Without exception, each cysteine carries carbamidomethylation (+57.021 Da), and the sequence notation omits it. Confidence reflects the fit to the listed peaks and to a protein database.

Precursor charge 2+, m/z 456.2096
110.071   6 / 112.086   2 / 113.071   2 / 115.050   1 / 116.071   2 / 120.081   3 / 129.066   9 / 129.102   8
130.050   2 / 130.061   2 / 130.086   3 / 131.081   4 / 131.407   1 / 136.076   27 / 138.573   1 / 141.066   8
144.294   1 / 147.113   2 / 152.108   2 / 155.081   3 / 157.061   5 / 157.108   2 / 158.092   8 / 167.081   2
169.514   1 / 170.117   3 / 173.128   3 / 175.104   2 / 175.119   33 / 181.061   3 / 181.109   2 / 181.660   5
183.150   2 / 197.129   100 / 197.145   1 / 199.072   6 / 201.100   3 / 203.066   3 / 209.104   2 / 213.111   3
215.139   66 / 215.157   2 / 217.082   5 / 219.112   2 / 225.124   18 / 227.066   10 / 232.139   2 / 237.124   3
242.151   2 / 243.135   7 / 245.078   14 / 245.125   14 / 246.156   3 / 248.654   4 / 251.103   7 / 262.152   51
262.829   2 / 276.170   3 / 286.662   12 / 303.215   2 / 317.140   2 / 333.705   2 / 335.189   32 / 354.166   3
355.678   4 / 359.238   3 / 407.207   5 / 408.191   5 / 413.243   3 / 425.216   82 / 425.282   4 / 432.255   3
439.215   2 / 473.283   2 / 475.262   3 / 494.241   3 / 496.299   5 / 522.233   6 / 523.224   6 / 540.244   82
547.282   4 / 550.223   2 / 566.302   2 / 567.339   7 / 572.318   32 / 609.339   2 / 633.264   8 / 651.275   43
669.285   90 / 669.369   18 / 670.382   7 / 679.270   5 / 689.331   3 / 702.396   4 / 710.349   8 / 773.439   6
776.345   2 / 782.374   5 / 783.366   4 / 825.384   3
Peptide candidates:
1) ELEDYSR | confident, 99%
Modifications: none | Monoisotopic mass: 910.4032 Da | Mass error: +1.6 ppm | Backbone bonds with an ion: 6 of 6 | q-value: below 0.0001 | Protein: Threonine--tRNA ligase (thrS, P9WFT5) | Location: 303-309 | Species: Mycobacterium tuberculosis | Neutral mass: 910.405 Da | Residues whose order the peaks leave open: none
Peak labels:
y1+: 175.119
y2+: 262.152
y3+: 425.216
y4+: 540.244
y5+: 669.285
y6+: 782.374
b2+: 243.135
y1-H2O+: 157.108
y1-NH3+: 158.092
y2-NH3+: 245.125
y3-H2O+: 407.207
y3-NH3+: 408.191
y4-H2O+: 522.233
y5-H2O+: 651.275
b2-H2O+: 225.124
b3-H2O+: 354.166
a2+: 215.139
int(ED-CO): 217.082
int(ED-H2O): 227.066
int(ED): 245.078
int(YS): 251.103
R-NH3 immonium: 112.086
Y immonium: 136.076

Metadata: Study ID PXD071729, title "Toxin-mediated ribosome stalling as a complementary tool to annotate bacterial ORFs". The sample was sourced from Mycobacterium tuberculosis H37Rv. The protease here was trypsin. The instrument was Orbitrap Eclipse.